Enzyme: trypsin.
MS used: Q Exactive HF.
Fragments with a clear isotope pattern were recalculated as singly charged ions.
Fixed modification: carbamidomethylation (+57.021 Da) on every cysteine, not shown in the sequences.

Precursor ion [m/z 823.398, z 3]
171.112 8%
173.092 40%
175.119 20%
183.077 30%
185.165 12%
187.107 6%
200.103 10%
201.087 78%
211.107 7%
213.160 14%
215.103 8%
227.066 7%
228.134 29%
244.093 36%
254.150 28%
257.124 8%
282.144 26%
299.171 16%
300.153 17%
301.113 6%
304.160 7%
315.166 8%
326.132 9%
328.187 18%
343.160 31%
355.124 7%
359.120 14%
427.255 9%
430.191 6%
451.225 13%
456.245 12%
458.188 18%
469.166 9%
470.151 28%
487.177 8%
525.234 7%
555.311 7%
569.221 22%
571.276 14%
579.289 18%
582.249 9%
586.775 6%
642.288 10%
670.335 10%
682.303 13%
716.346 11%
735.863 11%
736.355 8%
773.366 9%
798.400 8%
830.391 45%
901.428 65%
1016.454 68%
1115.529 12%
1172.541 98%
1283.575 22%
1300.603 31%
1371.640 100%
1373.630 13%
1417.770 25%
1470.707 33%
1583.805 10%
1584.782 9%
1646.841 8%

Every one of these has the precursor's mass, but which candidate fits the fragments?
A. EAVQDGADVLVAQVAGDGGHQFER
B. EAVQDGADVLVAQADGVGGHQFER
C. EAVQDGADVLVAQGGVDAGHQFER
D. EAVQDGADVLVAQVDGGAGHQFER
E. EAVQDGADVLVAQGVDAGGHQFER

Answer: E

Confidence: near certain
Assignments: 175.119 -> y1, 304.160 -> y2, 451.225 -> y3, 579.289 -> y4, 716.346 -> y5, 773.366 -> y6, 830.391 -> y7, 901.428 -> y8, 1016.454 -> y9, 1115.529 -> y10, 1172.541 -> y11, 586.775 -> y11^2, 1300.603 -> y12, 1371.640 -> y13, 1470.707 -> y14, 735.863 -> y14^2, 1583.805 -> y15, 201.087 -> b2, 300.153 -> b3, 1283.575 -> y12-17, 642.288 -> y12-17^2, 183.077 -> b2-18, 282.144 -> b3-18, 525.234 -> b5-18, 582.249 -> b6-18, 173.092 -> a2, 171.112 -> internal AV, 185.165 -> internal VL-28, 187.107 -> internal DV-28, 200.103 -> internal AQ, 213.160 -> internal VL, 215.103 -> internal DV, 228.134 -> internal VQ, 244.093 -> internal QD, 257.124 -> internal AQG, 299.171 -> internal AVQ, 301.113 -> internal QDG, 328.187 -> internal DVL, 343.160 -> internal VQD, 359.120 -> internal DGAD, 427.255 -> internal DVLV